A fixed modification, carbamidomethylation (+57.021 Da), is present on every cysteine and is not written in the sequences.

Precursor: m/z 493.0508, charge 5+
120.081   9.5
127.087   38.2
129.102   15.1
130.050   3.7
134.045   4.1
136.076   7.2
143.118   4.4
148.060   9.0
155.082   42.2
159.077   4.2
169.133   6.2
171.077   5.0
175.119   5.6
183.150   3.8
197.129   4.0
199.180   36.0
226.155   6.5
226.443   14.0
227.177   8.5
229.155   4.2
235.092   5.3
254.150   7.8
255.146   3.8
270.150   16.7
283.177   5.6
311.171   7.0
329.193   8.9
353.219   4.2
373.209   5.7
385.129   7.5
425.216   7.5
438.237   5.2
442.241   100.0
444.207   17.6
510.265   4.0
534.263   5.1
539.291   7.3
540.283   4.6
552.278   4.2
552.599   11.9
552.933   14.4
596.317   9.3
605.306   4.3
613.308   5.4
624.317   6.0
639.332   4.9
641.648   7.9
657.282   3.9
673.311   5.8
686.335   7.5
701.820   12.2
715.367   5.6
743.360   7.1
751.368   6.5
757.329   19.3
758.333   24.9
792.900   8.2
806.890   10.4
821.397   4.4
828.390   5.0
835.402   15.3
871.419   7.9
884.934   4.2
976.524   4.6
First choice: GPVGPSGPPGKDGTSGHP[Oxidation]GPIGPP[Oxidation]GPR
Chance of being right: 35%
Peak identities: 127.09 -> a2; 155.08 -> b2; 159.08 -> internal GT; 169.13 -> internal PV-CO; 171.08 -> internal P[Oxidation]G; 175.12 -> y1; 197.13 -> internal PV; 226.16 -> a3; 254.15 -> b3; 255.15 -> y2-NH3; 270.15 -> y5(2+); 283.18 -> a4; 311.17 -> b4; 329.19 -> y3; 425.22 -> y4-NH3; 438.24 -> internal PVGPS; 442.24 -> y4; 534.26 -> b7-H2O; 539.29 -> y5; 552.28 -> b7; 552.60 -> b19(3+); 552.93 -> b19(3+) 13C; 596.32 -> y6; 641.65 -> b22(3+); 743.36 -> b17(2+); 821.40 -> y17-NH3(2+); 828.39 -> b19(2+); 976.52 -> y10

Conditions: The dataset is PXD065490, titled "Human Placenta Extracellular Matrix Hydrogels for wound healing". The sample comes from Homo sapiens. Placental ECM proteins extracted, trypsin digested, C18 desalted; label-free reverse-phase nanoLC (Vanquish Neo) on Orbitrap Exploris 480 with FAIMS Pro. Sample details: material: decellularized placental extracellular matrix. The proteins underwent trypsin digestion. Analysis was carried out on Orbitrap Exploris 480.